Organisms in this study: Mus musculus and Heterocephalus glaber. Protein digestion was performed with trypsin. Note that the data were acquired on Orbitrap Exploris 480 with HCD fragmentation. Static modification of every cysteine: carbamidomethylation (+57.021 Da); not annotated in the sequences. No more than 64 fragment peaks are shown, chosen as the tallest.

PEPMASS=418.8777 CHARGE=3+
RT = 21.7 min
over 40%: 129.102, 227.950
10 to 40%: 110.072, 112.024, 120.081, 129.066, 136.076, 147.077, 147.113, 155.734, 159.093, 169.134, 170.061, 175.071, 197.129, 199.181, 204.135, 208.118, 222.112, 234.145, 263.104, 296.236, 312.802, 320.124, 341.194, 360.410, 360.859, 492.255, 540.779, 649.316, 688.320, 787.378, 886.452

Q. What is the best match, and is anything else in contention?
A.
* SSPPVVDTMHGK - 99%

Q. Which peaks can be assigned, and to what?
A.
y1-H2O+ 129.102
y2+ 204.135
a2+ 147.077
y7+ 787.378
y9++ 492.255
y3+ 341.194
immonium H 110.072
y10++ 540.779
y8+ 886.452
y1+ 147.113
b2+ 175.071
y10+++ 360.859